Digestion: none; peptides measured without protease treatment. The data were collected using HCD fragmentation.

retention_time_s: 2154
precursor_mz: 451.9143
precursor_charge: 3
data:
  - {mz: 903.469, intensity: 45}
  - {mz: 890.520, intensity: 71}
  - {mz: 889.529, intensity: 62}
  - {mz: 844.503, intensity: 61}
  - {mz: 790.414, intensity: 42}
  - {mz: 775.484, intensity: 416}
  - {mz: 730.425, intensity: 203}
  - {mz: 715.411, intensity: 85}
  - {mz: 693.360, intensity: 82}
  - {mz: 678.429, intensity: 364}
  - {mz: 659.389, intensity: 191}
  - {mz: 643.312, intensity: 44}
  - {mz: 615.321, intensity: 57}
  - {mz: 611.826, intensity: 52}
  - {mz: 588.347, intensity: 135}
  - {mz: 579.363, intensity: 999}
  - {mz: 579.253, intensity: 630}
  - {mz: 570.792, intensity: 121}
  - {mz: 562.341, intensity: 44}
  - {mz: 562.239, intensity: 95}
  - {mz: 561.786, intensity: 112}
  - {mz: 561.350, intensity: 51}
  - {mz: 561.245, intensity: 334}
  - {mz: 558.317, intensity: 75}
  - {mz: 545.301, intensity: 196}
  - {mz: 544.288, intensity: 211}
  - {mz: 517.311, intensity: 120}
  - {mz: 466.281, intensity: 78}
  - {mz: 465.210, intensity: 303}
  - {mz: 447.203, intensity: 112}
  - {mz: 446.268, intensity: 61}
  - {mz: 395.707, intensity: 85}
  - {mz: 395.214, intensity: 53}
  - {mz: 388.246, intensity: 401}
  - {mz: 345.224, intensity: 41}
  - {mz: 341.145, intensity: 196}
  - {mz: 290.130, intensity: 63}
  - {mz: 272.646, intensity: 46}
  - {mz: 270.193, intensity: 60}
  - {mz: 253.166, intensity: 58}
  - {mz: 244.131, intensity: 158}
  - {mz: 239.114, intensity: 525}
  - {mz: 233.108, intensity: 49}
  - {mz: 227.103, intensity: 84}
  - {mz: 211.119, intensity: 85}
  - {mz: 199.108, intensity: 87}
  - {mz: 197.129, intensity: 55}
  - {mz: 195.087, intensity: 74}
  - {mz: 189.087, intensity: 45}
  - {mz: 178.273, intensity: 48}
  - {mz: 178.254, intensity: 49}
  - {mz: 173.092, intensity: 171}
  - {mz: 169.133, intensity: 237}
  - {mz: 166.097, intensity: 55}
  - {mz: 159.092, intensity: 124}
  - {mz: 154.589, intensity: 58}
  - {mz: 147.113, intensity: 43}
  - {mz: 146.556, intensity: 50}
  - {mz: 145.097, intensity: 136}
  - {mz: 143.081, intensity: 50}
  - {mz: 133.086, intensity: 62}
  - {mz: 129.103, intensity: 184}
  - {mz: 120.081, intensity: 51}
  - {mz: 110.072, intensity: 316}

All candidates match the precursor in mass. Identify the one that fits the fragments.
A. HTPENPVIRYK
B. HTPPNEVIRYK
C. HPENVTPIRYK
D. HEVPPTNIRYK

Choice A (HTPENPVIRYK). In terms of matched b and y ions, the counts are 13 for A, 6 for B, 3 for C and 3 for D.

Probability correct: 99%
Labelled peaks: 110.072 imm(H), 129.103 y1-H2O, 147.113 y1, 169.133 int(PV-CO), 197.129 int(PV), 199.108 int(TP), 211.119 a2, 227.103 int(PE), 233.108 b4++, 239.114 b2, 270.193 int(IR), 290.130 b5++, 341.145 int(PEN), 388.246 y6++, 447.203 b4-H2O, 465.210 b4, 466.281 y3, 558.317 y9++, 561.245 b5-H2O, 561.350 y4-H2O, 562.341 y4-NH3, 579.253 b5, 579.363 y4, 678.429 y5, 775.484 y6, 889.529 y7